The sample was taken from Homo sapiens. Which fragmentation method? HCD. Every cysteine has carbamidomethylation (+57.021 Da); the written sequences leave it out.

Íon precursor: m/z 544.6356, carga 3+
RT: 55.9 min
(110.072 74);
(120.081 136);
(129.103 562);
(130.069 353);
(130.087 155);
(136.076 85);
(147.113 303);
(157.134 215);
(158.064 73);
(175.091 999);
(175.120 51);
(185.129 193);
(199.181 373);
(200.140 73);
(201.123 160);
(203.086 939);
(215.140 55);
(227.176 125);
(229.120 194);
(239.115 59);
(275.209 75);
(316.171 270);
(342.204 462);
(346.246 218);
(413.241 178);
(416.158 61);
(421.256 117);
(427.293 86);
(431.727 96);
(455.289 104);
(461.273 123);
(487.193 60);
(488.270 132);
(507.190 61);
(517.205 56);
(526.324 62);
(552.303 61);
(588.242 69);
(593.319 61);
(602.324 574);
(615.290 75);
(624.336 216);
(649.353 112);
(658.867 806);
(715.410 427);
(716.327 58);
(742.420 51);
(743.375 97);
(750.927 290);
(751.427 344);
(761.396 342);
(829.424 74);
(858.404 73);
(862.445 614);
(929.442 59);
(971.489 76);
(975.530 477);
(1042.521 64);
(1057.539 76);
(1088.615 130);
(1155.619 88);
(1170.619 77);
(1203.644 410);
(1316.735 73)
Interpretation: MAIIDILTHYDAKK, almost certain, 99%
Modifications: none; Chemical formula: C74H122N18O21S; From protein: Phosphatidylinositol 5-phosphate 4-kinase type-2 alpha (PIP4K2A, P48426); Species: Homo sapiens; Measured neutral mass: 1630.885 Da; Residues whose order the peaks leave open: none
Ion assignments: {"110.07": "Imm-H", "129.10": "y(1)-H2O", "130.09": "y(1)-NH3", "136.08": "Imm-Y", "147.11": "y(1)", "157.13": "AI-CO internal", "175.09": "a(2)", "185.13": "AI internal", "199.18": "II-CO internal", "200.14": "AK internal", "201.12": "ID-CO internal", "203.09": "b(2)", "215.14": "LT internal", "227.18": "II internal", "229.12": "ID internal", "239.12": "TH internal", "275.21": "y(2)", "316.17": "b(3)", "342.20": "IID internal", "346.25": "y(3)", "413.24": "AIID internal", "416.16": "HYD internal", "431.73": "y(7)(2+)", "455.29": "IIDI internal", "461.27": "y(4)", "487.19": "HYDA internal", "488.27": "y(8)(2+)", "517.21": "THYD internal", "593.32": "y(10)-H2O(2+)", "602.32": "y(10)(2+)", "624.34": "y(5)", "658.87": "y(11)(2+)", "715.41": "y(12)(2+)", "742.42": "y(13)-NH3(2+)", "750.93": "y(13)(2+)", "751.43": "y(13)(2+) iso1", "761.40": "y(6)", "862.45": "y(7)", "975.53": "y(8)", "1088.62": "y(9)", "1203.64": "y(10)", "1316.74": "y(11)"}